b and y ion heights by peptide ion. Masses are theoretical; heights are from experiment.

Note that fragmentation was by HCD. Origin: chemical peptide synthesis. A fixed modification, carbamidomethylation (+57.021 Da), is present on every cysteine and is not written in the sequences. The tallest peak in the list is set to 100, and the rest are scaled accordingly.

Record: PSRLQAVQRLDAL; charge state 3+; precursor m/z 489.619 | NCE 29
132.1019, 50% <y1>
203.1390, 15% <y2>
291.6715, 19% <b5++>
327.1901, 27% <b6++>
341.1932, 4% <b3>
376.7243, 12% <b7++>
454.2773, 4% <b4>
518.8041, 8% <b9++>
575.3462, 3% <b10++>
582.3358, 15% <b5>
587.3511, 11% <y5>
632.8597, 100% <b11++>
641.8831, 8% <y11++>
653.3729, 34% <b6>
668.3782, 70% <b12++>
685.3992, 88% <y12++>
715.4097, 61% <y6>
814.4781, 16% <y7>
885.5153, 10% <y8>

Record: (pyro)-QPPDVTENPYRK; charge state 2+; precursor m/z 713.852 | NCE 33
147.1128, 4% <y1>
209.0921, 48% <b2>
303.2139, 10% <y2>
306.1448, 8% <b3>
421.1718, 60% <b4>
454.2352, 4% <y7++>
466.2773, 6% <y3>
503.7694, 20% <y8++>
520.2402, 18% <b5>
561.2829, 2% <y9++>
563.3300, 57% <y4>
609.8093, 26% <y10++>
621.2878, 13% <b6>
658.3357, 4% <y11++>
677.3729, 40% <y5>
806.4155, 34% <y6>
907.4632, 100% <y7>
1006.5316, 20% <y8>
1121.5586, 13% <y9>
1218.6113, 34% <y10>
1280.5906, 2% <b11>

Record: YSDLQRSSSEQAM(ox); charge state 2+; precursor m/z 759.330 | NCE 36
166.0532, 100% <y1>
237.0903, 64% <y2>
251.1026, 10% <b2>
365.1489, 4% <y3>
366.1296, 20% <b3>
577.2596, 2% <b10++>
763.3734, 10% <b6>
850.4053, 4% <b7>
911.3887, 6% <y8>
937.4374, 6% <b8>
1024.4694, 6% <b9>
1039.4473, 4% <y9>
1152.5314, 3% <y10>
1153.5120, 34% <b10>
1281.5706, 14% <b11>
1352.6077, 6% <b12>

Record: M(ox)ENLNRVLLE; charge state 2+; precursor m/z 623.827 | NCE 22
148.0604, 15% <y1>
261.1445, 74% <y2>
277.0853, 13% <b2>
374.2286, 12% <y3>
387.6818, 4% <b6++>
391.1282, 6% <b3>
437.2160, 28% <b7++>
473.2970, 4% <y4>
493.7580, 95% <b8++>
504.2122, 8% <b4>
550.3090, 100% <y9++>
618.2552, 3% <b5>
629.3981, 6% <y5>
743.4410, 15% <y6>
774.3563, 7% <b6>
856.5251, 8% <y7>
873.4247, 33% <b7>
970.5680, 18% <y8>
986.5088, 100% <b8>
1099.5929, 17% <b9>

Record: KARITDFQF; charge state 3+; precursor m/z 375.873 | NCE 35
166.0863, 100% <y1>
285.6897, 6% <b5++>
343.2032, 89% <b6++>
356.2405, 5% <b3>
416.7374, 45% <b7++>
469.3245, 2% <b4>
480.7667, 1% <b8++>
570.3722, 6% <b5>
685.3992, 54% <b6>
832.4676, 6% <b7>

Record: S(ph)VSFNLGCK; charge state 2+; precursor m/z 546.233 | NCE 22
147.1128, 6% <y1>
267.0740, 22% <b2>
307.1435, 5% <y2>
354.1061, 10% <b3>
364.1649, 21% <y3>
413.1998, 8% <y7++>
477.2490, 9% <y4>
591.2919, 26% <y5>
615.2174, 2% <b5>
738.3604, 30% <y6>
825.3923, 100% <y7>

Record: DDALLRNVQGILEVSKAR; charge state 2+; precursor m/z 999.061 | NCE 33
175.1190, 15% <y1>
302.0983, 10% <b3>
415.1823, 8% <b4>
461.2831, 3% <y4>
560.3515, 13% <y5>
684.3675, 3% <b6>
802.4781, 3% <y7>
884.0336, 100% <y16++>
941.5471, 44% <y17++>
972.5837, 8% <y9>
1100.6422, 5% <y10>
1313.7535, 5% <y12>

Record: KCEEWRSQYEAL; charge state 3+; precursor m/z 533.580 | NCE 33
132.1019, 100% <y1>
203.1390, 42% <y2>
289.1329, 7% <b2>
418.1755, 2% <b3>
445.2029, 2% <b6++>
488.7189, 3% <b7++>
547.2181, 3% <b4>
552.7482, 40% <b8++>
634.2798, 32% <b9++>
698.8011, 42% <b10++>
734.3197, 17% <b11++>
735.8195, 2% <y11++>
889.3985, 1% <b6>
1104.4891, 2% <b8>

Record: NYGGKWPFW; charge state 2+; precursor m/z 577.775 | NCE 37
205.0972, 75% <y1>
278.1135, 26% <b2>
335.1350, 8% <b3>
352.1656, 53% <y2>
392.1565, 4% <b4>
449.2183, 100% <y3>
520.2514, 6% <b5>
635.2977, 32% <y4>
706.3307, 13% <b6>
763.3926, 4% <y5>
803.3835, 4% <b7>
820.4141, 6% <y6>
877.4355, 13% <y7>

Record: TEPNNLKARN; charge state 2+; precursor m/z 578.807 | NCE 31
231.0975, 10% <b2>
289.1619, 1% <y2>
358.2141, 1% <y6++>
360.1990, 3% <y3>
415.2356, 2% <y7++>
463.7620, 100% <y8++>
488.2939, 5% <y4>
528.2833, 2% <y9++>
601.3780, 2% <y5>
715.4210, 2% <y6>
829.4639, 2% <y7>
926.5167, 23% <y8>

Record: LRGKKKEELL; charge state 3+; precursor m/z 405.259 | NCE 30
132.1019, 38% <y1>
245.1860, 3% <y2>
270.1924, 3% <b2>
292.2056, 2% <b5++>
356.2531, 3% <b6++>
420.7743, 5% <b7++>
455.3089, 5% <b4>
485.2956, 44% <b8++>
541.8376, 100% <b9++>
550.8430, 5% <y9++>
583.4039, 5% <b5>
631.3661, 2% <y5>
711.4988, 2% <b6>